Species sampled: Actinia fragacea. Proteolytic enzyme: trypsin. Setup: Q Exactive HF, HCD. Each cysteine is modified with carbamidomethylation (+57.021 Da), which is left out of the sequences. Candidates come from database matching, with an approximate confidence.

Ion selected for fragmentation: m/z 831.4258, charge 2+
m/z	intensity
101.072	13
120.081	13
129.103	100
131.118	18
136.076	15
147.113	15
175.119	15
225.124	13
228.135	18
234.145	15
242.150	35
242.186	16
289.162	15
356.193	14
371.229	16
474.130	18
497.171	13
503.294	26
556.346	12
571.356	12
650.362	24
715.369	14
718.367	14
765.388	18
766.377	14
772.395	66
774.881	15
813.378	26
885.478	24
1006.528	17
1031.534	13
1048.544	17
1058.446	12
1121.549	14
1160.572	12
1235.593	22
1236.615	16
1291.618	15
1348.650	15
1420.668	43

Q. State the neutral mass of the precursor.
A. Using (m/z − 1.00728) × 2, the mass is 1660.837 Da.

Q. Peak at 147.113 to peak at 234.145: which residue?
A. Gap of 87.032 observed, consistent with residue mass 87.032 for serine (S).

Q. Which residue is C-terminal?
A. Lysine, K.

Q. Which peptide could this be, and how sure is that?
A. IKEMEEALNELQSK
Confidence: 99%

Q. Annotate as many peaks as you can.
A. 101.07 -> imm(Q), 129.10 -> y1-H2O, 147.11 -> y1, 234.15 -> y2, 242.19 -> b2, 371.23 -> b3, 718.37 -> y6, 766.38 -> y13-NH3++, 774.88 -> y13++, 813.38 -> b7-H2O, 885.48 -> y8-NH3, 1031.53 -> y9, 1160.57 -> y10, 1291.62 -> y11, 1420.67 -> y12

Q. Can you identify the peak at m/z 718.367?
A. The ion at m/z 718.367 is y6, corresponding to the last 6 residues (NELQSK), charge 1+.

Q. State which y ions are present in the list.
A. y1, y2, y6, y9, y10, y11, y12 and y13.